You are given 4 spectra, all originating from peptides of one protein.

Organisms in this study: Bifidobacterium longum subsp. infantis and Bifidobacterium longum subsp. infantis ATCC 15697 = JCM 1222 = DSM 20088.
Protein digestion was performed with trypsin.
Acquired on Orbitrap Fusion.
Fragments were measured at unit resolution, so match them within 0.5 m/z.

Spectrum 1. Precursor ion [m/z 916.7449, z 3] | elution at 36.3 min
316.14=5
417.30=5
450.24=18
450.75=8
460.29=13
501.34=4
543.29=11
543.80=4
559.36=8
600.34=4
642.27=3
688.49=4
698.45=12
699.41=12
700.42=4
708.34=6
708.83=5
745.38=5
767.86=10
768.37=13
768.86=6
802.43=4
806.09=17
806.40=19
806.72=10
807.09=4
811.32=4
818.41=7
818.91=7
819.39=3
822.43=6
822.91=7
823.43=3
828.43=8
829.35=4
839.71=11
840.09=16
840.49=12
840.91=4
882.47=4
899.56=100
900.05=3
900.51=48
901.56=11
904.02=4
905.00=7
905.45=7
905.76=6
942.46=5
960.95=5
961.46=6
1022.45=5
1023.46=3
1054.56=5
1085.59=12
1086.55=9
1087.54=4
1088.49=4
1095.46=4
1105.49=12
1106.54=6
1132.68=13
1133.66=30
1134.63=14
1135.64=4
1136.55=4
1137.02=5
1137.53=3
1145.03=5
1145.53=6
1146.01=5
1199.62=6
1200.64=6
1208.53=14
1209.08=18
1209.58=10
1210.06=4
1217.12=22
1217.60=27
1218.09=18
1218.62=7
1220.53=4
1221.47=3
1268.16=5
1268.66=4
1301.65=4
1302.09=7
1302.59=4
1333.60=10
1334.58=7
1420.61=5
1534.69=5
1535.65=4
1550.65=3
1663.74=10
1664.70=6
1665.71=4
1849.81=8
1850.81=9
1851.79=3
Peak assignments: 460.29 -> y5+ | 559.36 -> y6+ +V | 688.49 -> y7+ +E | 802.43 -> y8+ +N | 899.56 -> y9+ +P | 450.24 -> y9++ | 1085.59 -> y10+ +W | 543.29 -> y10++ | 1199.62 -> y11+ +N | 600.34 -> y11++ | 708.34 -> y13++ +SE | 822.43 -> y15++ +DL | 904.02 -> y16++ +Y | 960.95 -> y17++ +N | 1217.12 -> y21++ | 316.14 -> b3+ +DVT | 642.27 -> b6+ +PDN | 828.43 -> b7+ +W | 942.46 -> b8+ +N | 1105.49 -> b9+ +Y | 1220.53 -> b10+ +D | 1333.60 -> b11+ +L | 1420.61 -> b12+ +S | 1663.74 -> b14+ +EN | 1849.81 -> b15+ +W | 1095.46 -> b18++ +PNE | 1145.03 -> b19++ +V | 1301.65 -> b23++ | 882.47 -> y9-NH3+ | 699.41 -> y13-H2O++ | 811.32 -> b7-NH3+ | 1208.53 -> y21-NH3++ or y21-H2O++ | 829.35 -> b7+ 13C | 1086.55 -> y10+ 13C | 1106.54 -> b9+ 13C | 1200.64 -> y11+ 13C | 1221.47 -> b10+ 13C | 1334.58 -> b11+ 13C | 1664.70 -> b14+ 13C | 1850.81 -> b15+ 13C
Rank 1: DVTPDNWNYDLSENWPNEVGQGAK (0.99)

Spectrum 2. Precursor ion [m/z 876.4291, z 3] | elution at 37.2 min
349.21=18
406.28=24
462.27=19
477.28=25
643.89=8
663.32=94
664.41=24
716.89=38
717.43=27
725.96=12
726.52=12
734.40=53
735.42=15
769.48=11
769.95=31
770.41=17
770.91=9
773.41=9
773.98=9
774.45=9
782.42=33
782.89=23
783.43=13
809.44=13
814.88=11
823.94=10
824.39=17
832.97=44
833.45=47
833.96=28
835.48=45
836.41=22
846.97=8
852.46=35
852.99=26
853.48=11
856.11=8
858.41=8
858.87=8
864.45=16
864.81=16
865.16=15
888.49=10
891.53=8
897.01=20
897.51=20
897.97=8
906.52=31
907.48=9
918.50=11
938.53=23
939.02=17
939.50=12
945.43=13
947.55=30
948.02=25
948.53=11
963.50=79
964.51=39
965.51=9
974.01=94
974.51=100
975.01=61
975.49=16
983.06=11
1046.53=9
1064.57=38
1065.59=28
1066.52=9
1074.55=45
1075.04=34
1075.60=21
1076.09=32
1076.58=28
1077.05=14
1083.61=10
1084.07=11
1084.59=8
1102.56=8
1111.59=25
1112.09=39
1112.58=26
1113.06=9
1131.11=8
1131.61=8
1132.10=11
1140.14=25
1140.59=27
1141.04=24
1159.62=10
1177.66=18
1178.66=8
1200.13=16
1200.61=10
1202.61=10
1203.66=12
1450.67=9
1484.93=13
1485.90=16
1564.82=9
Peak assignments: 349.21 -> y3+ +SDK | 406.28 -> y4+ +G | 477.28 -> y5+ +A | 663.32 -> y6+ +W | 734.40 -> y7+ +A | 835.48 -> y8+ +T | 906.52 -> y9+ +A | 963.50 -> y10+ +G | 1064.57 -> y11+ +T | 1177.66 -> y12+ +L | 1083.61 -> y23++ | 462.27 -> b4+ | 918.50 -> b10+ | 1074.55 -> b12+ +GV | 1202.61 -> b13+ +Q | 1450.67 -> b15+ +TF | 725.96 -> b15++ | 782.42 -> b16++ +L | 832.97 -> b17++ +T | 897.01 -> b19++ +GA | 947.55 -> b20++ +T | 1111.59 -> b23++ +AWA | 1140.14 -> b24++ +G | 1159.62 -> y12-H2O+ | 716.89 -> b15-H2O++ | 823.94 -> b17-H2O++ | 852.46 -> b18-H2O++ | 938.53 -> b20-H2O++ | 974.01 -> b21-H2O++ | 1102.56 -> b23-H2O++ | 1131.11 -> b24-H2O++ | 773.41 -> b8-NH3+ or b16-H2O++ | 1046.53 -> y11-H2O+ or a12+ | 664.41 -> y6+ 13C | 735.42 -> y7+ 13C | 836.41 -> y8+ 13C | 907.48 -> y9+ 13C | 964.51 -> y10+ 13C | 1065.59 -> y11+ 13C | 1178.66 -> y12+ 13C
Rank 1: IAYNPSGSGAGVQTFLTGATAWAGSDK (0.99)

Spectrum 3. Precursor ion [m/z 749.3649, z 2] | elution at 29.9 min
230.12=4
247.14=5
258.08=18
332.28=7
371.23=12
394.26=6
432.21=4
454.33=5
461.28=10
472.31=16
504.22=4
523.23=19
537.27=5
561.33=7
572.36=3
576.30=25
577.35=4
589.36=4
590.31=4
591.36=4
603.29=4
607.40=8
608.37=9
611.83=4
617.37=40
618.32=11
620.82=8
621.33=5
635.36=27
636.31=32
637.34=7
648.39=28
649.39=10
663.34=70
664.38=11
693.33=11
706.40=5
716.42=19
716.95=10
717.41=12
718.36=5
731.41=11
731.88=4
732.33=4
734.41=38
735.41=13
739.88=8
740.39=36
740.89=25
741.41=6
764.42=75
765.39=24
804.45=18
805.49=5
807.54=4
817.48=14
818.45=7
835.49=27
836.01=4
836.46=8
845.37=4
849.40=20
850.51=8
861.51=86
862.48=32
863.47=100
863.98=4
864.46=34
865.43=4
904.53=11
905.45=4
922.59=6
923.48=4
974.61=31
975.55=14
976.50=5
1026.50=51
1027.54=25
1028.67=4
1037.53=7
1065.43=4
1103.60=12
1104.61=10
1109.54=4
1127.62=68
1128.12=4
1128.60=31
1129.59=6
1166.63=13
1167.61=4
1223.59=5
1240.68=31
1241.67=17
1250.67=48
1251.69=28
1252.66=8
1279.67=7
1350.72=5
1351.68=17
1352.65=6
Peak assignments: 332.28 -> y3+ +GQK | 461.28 -> y4+ +E | 576.30 -> y5+ +D | 663.34 -> y6+ +S | 764.42 -> y7+ +T | 863.47 -> y8+ +V | 1026.50 -> y9+ +Y | 1127.62 -> y10+ +T | 1240.68 -> y11+ +L | 620.82 -> y11++ | 258.08 -> b2+ +AW | 371.23 -> b3+ +L | 472.31 -> b4+ +T | 635.36 -> b5+ +Y | 734.41 -> b6+ +V | 835.49 -> b7+ +T | 922.59 -> b8+ +S | 1037.53 -> b9+ +D | 1166.63 -> b10+ +E | 1351.68 -> b12+ +GQ | 845.37 -> y8-H2O+ | 1109.54 -> y10-H2O+ | 454.33 -> b4-H2O+ | 617.37 -> b5-H2O+ | 716.42 -> b6-H2O+ | 817.48 -> b7-H2O+ | 904.53 -> b8-H2O+ | 230.12 -> a2+ | 607.40 -> a5+ | 706.40 -> a6+ | 740.39 -> parent-H2O++ | 577.35 -> y5+ 13C | 618.32 -> b5-H2O+ 13C | 664.38 -> y6+ 13C | 735.41 -> b6+ 13C | 765.39 -> y7+ 13C | 818.45 -> b7-H2O+ 13C | 905.45 -> b8-H2O+ 13C | 923.48 -> b8+ 13C | 1027.54 -> y9+ 13C | 1167.61 -> b10+ 13C | 1241.67 -> y11+ 13C | 1352.65 -> b12+ 13C
Rank 1: AWLTYVTSDEGQK (0.99)

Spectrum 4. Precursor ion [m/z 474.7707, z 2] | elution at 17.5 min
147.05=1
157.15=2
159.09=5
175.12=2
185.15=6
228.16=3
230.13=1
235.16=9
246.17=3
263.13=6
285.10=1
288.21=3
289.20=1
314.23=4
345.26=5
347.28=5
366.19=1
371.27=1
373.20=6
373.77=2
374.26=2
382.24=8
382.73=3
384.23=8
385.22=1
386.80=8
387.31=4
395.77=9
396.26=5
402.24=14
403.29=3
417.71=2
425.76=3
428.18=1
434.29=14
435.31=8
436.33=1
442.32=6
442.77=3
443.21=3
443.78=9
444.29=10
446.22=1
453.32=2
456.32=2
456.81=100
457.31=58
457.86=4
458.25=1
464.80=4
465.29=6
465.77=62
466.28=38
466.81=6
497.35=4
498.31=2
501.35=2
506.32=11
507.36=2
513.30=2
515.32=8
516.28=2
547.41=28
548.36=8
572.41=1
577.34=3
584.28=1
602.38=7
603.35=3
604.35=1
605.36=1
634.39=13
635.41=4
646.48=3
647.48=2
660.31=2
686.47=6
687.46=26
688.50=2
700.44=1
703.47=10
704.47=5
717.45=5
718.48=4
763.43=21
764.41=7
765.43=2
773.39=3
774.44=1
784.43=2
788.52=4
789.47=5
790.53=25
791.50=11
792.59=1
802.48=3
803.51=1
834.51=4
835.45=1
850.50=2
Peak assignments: 347.28 -> y3+ +TVK | 434.29 -> y4+ +S | 547.41 -> y5+ +I | 646.48 -> y6+ +V | 703.47 -> y7+ +G | 790.53 -> y8+ +S | 395.77 -> y8++ | 159.09 -> b2+ +GT | 402.24 -> b5+ +SGV | 515.32 -> b6+ +I | 602.38 -> b7+ +S | 802.48 -> b9+ +TV | 384.23 -> b5-H2O+ | 497.35 -> b6-H2O+ | 465.77 -> parent-H2O++ | 385.22 -> b5-H2O+ 13C | 403.29 -> b5+ 13C | 498.31 -> b6-H2O+ 13C | 516.28 -> b6+ 13C | 548.36 -> y5+ 13C | 603.35 -> b7+ 13C | 647.48 -> y6+ 13C | 704.47 -> y7+ 13C | 791.50 -> y8+ 13C | 803.51 -> b9+ 13C
Rank 1: GTSGVISTVK (0.99)

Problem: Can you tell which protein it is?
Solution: Phosphate-binding protein (Blon_0363, B7GMY1, Bifidobacterium longum).

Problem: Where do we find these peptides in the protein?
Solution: IAYNPSGSGAGVQTFLTGATAWAGSDK (80-106), DVTPDNWNYDLSENWPNEVGQGAK (209-232), GTSGVISTVK (233-242), AWLTYVTSDEGQK (336-348).

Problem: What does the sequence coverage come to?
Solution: The protein has 377 residues and they cover 74 of them (20%).